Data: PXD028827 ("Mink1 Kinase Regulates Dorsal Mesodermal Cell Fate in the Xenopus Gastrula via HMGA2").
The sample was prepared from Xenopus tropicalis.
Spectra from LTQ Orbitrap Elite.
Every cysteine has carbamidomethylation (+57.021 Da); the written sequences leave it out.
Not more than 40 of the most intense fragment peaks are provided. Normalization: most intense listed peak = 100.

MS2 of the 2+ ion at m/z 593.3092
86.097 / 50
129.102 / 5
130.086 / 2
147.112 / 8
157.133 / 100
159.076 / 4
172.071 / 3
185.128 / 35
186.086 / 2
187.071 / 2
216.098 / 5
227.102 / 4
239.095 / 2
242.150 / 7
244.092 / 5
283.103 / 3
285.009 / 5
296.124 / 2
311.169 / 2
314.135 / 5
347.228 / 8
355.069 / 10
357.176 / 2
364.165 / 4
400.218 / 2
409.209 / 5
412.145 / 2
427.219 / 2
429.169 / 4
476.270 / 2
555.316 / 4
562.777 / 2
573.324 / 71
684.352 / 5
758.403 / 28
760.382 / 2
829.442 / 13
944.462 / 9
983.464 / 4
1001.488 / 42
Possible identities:
1) ALGN(deam)AGQPESIK (firm, 99%)
Modified residues: deamidation on N4
Error: +0.1 ppm
Matched intensity: 89%
Cleavages seen: 8 of 11
Observed mass: 1184.604 Da
Order taken from the database: A1-L2, G6-Q7, S10-I11
Assigned peaks:
immonium L/I	86.097
y1-18	129.102
y1-17	130.086
y1	147.112
a2	157.133
internal N(deam)A-28	159.076
b2	185.128
internal GQ	186.086
internal N(deam)A	187.071
internal PE	227.102
b3	242.150
internal GN(deam)A	244.092
internal PES-18	296.124
internal PES	314.135
y3	347.228
b4	357.176
internal PESI	427.219
y4	476.270
y5-18	555.316
y5	573.324
y6-17	684.352
y7	758.403
y8	829.442
y9	944.462
y10	1001.488